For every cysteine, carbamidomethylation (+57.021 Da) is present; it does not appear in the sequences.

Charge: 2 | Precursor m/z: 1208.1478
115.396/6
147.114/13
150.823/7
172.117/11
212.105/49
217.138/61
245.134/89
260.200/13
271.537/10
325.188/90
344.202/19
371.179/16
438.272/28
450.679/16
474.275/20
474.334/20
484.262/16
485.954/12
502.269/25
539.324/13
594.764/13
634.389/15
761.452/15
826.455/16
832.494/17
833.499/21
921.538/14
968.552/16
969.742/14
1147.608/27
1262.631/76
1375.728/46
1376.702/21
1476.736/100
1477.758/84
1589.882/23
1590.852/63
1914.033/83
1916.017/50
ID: MLVGTPNLLTLDEADATWTLIK
P(correct): 99%
Other possibilities: -
Mods: none | Chemical formula: C109H179N25O34S | Precursor mass error: +1.8 ppm | Intensity explained: 70% | Bonds covered: 13 of 21 | Protein: Uncharacterized protein C11orf42 (C11orf42, Q8N5U0) | Position in protein: 1-22 | Taxon: Homo sapiens | Neutral mass: 2414.281 Da
Assigned peaks: {"y1": 147.114, "y2": 260.200, "y4": 474.334, "y6": 761.452, "y7": 832.494, "y10": 1147.608, "y11": 1262.631, "y12": 1375.728, "y13": 1476.736, "y14": 1589.882, "y17": 1914.033, "b2": 245.134, "b3": 344.202, "b5": 502.269, "b8": 826.455, "b5-H2O": 484.262, "b9-H2O": 921.538, "a2": 217.138, "a5": 474.275, "internal PN": 212.105, "internal PNL": 325.188, "internal PNLL": 438.272, "internal PNLLT": 539.324}

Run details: The sample was obtained from Homo sapiens. The protease here was trypsin. The experiment used HCD for fragmentation.